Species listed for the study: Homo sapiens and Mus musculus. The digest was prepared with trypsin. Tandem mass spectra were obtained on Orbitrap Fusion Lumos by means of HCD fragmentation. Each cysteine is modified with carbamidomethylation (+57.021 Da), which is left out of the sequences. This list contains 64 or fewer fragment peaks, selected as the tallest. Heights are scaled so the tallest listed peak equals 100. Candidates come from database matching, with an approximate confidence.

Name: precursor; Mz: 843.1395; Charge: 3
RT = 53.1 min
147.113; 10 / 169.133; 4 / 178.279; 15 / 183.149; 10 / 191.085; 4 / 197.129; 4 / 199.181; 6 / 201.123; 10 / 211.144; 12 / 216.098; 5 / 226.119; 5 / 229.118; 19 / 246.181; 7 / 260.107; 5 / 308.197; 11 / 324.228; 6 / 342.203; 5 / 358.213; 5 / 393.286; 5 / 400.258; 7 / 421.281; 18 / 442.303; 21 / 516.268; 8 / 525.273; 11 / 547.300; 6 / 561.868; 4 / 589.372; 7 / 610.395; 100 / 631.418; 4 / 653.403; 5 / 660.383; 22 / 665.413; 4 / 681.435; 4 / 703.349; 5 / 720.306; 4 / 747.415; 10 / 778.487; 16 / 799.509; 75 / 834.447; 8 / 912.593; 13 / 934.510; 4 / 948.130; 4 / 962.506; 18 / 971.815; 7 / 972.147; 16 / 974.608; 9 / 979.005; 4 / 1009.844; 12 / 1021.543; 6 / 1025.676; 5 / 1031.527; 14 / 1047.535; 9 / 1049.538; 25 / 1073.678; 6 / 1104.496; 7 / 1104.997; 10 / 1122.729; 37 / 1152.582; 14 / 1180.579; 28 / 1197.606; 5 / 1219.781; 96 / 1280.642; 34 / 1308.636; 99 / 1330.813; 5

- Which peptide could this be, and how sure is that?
    YRNILSSQSMQPPIIPLFPVVK, probability 99%

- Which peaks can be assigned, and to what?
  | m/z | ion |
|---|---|
| 147.113 | y1 |
| 246.181 | y2 |
| 442.303 | y4 |
| 589.372 | y5 |
| 799.509 | y7 |
| 400.258 | y7²⁺ |
| 912.593 | y8 |
| 1025.676 | y9 |
| 1122.729 | y10 |
| 561.868 | y10²⁺ |
| 1219.781 | y11 |
| 610.395 | y11²⁺ |
| 547.300 | b4 |
| 660.383 | b5 |
| 747.415 | b6 |
| 834.447 | b7 |
| 962.506 | b8 |
| 1049.538 | b9 |
| 525.273 | b9²⁺ |
| 1180.579 | b10 |
| 1308.636 | b11 |
| 703.349 | b12²⁺ |
| 1330.813 | y12-NH3 |
| 1031.527 | b9-H2O |
| 516.268 | b9-H2O²⁺ |
| 934.510 | a8 |
| 1021.543 | a9 |
| 1152.582 | a10 |
| 1280.642 | a11 |
| 169.133 | int PV-CO |
| 183.149 | int PI-CO |
| 197.129 | int PV |
| 201.123 | int LS |
| 211.144 | int PI |
| 216.098 | int SQ |
| 226.119 | int QP |
| 260.107 | int MQ |
| 308.197 | int PPI |
| 324.228 | int PII |
| 358.213 | int PLF |
| 421.281 | int PPII |
| 631.418 | int PPIIPL |
| 653.403 | int PLFPVV |
| 681.435 | int PIIPLF |

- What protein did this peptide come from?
  Rap guanine nucleotide exchange factor 6 (RAPGEF6, Q8TEU7, Homo sapiens), residues 996 to 1017 (shared; other genes: 1).

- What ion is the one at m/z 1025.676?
  The ion y9 accounts for m/z 1025.676: the last 9 residues (IIPLFPVVK), charge 1+.

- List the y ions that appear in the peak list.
  y1, y2, y4, y5, y7, y8, y9, y10 and y11.